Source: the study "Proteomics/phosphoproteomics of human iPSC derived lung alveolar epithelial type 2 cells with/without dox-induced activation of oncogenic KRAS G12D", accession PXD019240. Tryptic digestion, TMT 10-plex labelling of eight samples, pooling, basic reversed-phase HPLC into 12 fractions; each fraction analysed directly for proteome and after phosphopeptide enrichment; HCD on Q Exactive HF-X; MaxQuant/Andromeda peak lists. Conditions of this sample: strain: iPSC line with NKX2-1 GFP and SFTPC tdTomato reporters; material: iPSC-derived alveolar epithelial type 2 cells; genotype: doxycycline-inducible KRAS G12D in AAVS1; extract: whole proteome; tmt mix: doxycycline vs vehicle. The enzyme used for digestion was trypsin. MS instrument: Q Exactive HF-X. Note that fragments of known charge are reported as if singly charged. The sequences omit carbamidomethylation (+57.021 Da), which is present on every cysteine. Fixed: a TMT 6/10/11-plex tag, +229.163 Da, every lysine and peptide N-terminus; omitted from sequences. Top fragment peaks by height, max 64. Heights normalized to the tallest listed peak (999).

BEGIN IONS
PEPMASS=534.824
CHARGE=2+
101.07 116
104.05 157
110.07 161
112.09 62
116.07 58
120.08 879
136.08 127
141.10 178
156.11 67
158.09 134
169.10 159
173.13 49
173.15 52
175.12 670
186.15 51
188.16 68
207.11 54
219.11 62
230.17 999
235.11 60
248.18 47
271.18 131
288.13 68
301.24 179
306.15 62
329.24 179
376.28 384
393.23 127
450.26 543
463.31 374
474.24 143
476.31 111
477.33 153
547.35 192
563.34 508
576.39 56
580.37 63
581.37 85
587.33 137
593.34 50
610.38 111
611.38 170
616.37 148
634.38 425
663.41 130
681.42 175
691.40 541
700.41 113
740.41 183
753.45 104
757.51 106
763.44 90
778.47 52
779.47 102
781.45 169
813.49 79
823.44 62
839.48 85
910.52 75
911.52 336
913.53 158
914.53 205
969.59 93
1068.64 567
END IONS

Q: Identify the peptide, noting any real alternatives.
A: VAYAFLR
Conf.: high
Also possible: none in contention

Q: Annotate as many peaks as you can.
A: whole tag (230.17) | imm. F (120.08) | y1 (175.12) | parent (1068.64) | b3 (563.34) | b4 (634.38) | y6 (740.41) | a1 (301.24) | b1 (329.24) | b5 (781.45) | b4-H2O (616.37) | y1-NH3 (158.09) | y2-NH3 (271.18) | imm. Y (136.08) | a5 (753.45) | b5-H2O (763.44) | int AYA (306.15) | imm. R-NH3 (112.09)

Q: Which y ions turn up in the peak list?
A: y1 and y6.

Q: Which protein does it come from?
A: Puratrophin-1 (PLEKHG4, Q58EX7), residues 807 to 813.